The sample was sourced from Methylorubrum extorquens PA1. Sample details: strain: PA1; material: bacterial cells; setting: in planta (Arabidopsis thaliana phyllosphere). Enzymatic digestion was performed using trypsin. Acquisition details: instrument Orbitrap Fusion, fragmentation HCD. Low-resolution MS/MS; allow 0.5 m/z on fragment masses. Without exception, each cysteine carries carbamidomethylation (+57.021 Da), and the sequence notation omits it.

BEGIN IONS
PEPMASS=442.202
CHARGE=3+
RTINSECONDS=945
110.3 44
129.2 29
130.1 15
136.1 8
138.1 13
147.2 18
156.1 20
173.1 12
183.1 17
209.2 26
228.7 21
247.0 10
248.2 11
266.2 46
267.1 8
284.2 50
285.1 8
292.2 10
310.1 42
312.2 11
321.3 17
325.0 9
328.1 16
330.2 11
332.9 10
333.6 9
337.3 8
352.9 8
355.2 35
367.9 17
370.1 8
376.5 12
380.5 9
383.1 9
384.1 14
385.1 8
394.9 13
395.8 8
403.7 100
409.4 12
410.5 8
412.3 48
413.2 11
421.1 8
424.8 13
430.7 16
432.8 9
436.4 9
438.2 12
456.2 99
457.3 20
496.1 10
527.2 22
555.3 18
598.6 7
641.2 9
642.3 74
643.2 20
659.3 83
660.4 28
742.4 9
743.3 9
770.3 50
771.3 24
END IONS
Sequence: (-17.03)-QYHDDQVTAHK, 99%
Monoisotopic mass: 1323.5844 Da
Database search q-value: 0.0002
Source protein: DUF305 domain-containing protein (BK022_13360, A0A1S1P4R1)
Protein positions: 128-138
Taxon: Methylorubrum extorquens
Neutral mass: 1323.584 Da
Residues whose order the peaks leave open: Q1-D4
Matched peaks: 110.3 imm(H); 136.1 imm(Y); 147.2 y1; 228.7 y4²⁺ or y6³⁺; 266.2 y2-H2O; 284.2 y2; 337.3 y3-H2O; 355.2 y3; 436.4 p-H2O³⁺; 456.2 y4; 527.2 b4; 555.3 y5; 642.3 b5; 643.2 b5+i; 770.3 b6; 771.3 b6+i